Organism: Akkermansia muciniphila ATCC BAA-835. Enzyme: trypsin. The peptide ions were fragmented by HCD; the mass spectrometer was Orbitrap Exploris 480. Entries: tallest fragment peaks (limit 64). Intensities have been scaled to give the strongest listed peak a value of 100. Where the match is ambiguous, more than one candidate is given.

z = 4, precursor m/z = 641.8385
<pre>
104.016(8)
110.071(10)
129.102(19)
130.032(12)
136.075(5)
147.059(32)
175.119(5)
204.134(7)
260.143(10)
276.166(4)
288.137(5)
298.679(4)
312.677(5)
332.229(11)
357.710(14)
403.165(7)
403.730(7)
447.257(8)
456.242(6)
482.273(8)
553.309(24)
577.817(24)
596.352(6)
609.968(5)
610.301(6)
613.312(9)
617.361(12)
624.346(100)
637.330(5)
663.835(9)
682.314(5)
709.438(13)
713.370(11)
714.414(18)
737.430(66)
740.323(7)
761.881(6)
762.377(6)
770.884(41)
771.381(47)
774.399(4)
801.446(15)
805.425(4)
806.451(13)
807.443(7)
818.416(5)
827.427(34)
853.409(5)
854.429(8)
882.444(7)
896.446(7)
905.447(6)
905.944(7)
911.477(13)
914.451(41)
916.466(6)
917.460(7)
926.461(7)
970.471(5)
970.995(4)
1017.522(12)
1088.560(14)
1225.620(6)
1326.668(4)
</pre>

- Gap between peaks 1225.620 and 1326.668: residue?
  The step is 101.048; threonine (T) has residue mass 101.048 and matches it.

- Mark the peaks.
  204.134 y2 +GK, 332.229 y3 +K, 447.257 y4 +D, 617.361 y6 +GL, 714.414 y7 +P, 357.710 y7 2+, 801.446 y8 +S, 916.466 y9 +D, 1017.522 y10 +T, 1088.560 y11 +A, 1225.620 y12 +H, 613.312 y12 2+, 1326.668 y13 +T, 663.835 y13 2+, 713.370 y14 2+ +V, 770.884 y15 2+ +D, 827.427 y16 2+ +I, 914.451 y17 2+ +C(pam), 609.968 y17 3+, 970.995 y18 2+ +I, 482.273 b4, 553.309 b5 +A, 624.346 b6 +A, 312.677 b6 2+, 737.430 b7 +I, 911.477 b8 +C(pam), 456.242 b8 2+, 774.399 b14 2+, 882.444 b16 2+ +TD, 129.102 y1-H2O, 761.881 y15-H2O 2+, 762.377 y15-NH3 2+, 818.416 y16-H2O 2+, 905.447 y17-H2O 2+, 905.944 y17-NH3 2+, 175.119 b3-H2O 2+, 596.352 a6, 709.438 a7, 637.330 precursor-H2O 4+, 260.143 internal IC(pam)-CO, 288.137 internal IC(pam), 403.165 internal C(pam)ID, 110.071 H immonium, 610.301 y17 3+ isotope, 771.381 y15 2+ isotope

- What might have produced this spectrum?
  LRPDAAIC(pam)IDVTHATDSPGLDKGK
Assignment confidence: good